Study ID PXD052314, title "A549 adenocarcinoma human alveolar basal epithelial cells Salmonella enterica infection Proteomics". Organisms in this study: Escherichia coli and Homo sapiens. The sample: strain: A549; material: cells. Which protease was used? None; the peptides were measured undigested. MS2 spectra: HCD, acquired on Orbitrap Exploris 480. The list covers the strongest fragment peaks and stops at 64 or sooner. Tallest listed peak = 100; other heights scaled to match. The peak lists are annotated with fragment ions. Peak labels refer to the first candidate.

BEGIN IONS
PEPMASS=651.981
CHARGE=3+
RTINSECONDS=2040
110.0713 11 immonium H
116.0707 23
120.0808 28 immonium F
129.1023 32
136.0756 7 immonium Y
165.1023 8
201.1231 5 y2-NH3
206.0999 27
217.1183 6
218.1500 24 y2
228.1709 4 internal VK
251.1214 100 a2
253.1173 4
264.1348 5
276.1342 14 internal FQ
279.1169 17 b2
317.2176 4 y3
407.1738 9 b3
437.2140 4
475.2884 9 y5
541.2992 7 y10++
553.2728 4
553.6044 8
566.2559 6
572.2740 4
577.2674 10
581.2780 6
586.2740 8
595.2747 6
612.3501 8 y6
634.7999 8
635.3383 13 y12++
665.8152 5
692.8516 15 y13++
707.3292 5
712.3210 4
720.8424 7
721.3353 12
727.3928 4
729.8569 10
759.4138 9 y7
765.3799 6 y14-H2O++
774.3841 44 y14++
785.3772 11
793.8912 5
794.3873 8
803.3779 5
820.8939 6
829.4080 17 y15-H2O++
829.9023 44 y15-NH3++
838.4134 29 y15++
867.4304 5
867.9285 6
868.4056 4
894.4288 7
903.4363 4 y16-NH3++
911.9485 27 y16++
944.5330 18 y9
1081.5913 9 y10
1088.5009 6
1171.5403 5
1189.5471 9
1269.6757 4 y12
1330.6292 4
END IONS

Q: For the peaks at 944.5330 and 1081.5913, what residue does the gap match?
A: Between the peaks lies a gap of 137.0583, matching histidine (H), for which the residue mass is 137.0589.

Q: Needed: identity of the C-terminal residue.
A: Alanine [A].

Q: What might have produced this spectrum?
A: MFQYDSTHGKFHGTVKA
Estimated probability: 99%

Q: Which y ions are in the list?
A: y2, y3, y5, y6, y7, y9, y10, y12, y13, y14, y15 and y16.

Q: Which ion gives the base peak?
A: m/z: 251.1214 | Ion: a2 | Description: the first 2 residues (MF), charge 1+, minus CO

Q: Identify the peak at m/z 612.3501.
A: Peak m/z 612.3501 -> y6: the last 6 residues (HGTVKA), charge 1+.